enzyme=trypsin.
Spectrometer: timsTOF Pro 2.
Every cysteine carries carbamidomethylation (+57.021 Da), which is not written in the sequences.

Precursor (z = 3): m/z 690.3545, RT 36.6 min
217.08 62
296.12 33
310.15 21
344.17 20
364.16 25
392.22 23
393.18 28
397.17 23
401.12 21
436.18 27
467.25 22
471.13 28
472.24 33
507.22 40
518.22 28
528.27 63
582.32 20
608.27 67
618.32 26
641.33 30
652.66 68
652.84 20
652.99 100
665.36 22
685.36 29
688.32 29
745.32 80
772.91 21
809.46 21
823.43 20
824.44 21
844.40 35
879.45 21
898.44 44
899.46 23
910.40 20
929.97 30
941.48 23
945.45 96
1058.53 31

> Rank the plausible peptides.
* LPTDTLQELLTVHTACEK (99%)

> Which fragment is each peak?
y3 +CEK	436.18
y4 +A	507.22
y5 +T	608.27
y6 +H	745.32
y7 +V	844.40
y8 +T	945.45
y9 +L	1058.53
y15²⁺	879.45
y16²⁺ +T	929.97
b5	528.27
b8 +LQE	898.44
y6-H2O²⁺	364.16
b14-H2O²⁺	772.91
int(TLQE)	472.24

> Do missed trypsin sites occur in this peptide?
The peptide contains none.

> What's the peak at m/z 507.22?
What appears at m/z 507.22 is y4, namely the last 4 residues (ACEK), charge 1+.

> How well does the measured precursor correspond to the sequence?
Error -4.5 ppm vs. calculated m/z 690.3576.